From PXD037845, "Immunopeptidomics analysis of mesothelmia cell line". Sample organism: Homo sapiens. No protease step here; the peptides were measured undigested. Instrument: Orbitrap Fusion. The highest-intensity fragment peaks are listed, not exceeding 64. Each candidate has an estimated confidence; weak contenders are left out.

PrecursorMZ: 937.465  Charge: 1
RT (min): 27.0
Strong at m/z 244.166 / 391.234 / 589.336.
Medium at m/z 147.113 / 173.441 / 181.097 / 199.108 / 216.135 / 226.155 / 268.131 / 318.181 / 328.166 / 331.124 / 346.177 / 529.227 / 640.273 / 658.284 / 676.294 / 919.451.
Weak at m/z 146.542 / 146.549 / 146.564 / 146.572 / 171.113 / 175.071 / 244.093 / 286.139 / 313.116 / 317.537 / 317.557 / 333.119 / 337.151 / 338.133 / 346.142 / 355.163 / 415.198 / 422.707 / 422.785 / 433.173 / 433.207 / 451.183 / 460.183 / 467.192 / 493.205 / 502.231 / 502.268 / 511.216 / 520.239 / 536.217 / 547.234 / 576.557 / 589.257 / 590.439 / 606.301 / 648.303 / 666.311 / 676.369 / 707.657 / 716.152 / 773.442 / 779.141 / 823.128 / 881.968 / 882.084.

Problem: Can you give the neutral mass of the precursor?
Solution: It is 936.458 Da, since (m/z − 1.00728) × 1 gives that value.

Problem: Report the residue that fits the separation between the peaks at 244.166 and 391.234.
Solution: The residue matching the gap of 147.068 is phenylalanine (F), residue mass 147.068.

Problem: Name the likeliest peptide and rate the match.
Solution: SSSSPTFPK (firm)

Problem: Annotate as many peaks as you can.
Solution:
147.113 → y1
171.113 → int(PT-28)
175.071 → b2
181.097 → int(PT-18)
199.108 → int(PT)
226.155 → y2-18
244.166 → y2
268.131 → int(SPT-18)
286.139 → int(SPT)
328.166 → int(PTF-18)
331.124 → b4-18
346.177 → int(PTF)
391.234 → y3
433.207 → int(SPTF)
529.227 → b6-18
547.234 → b6
589.336 → y5
676.294 → b7-18
676.369 → y6
919.451 → prec-18

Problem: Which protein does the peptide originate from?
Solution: Polycomb group protein ASXL1 (ASXL1, Q8IXJ9), residues 1457 to 1465.

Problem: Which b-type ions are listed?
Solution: b2 and b6.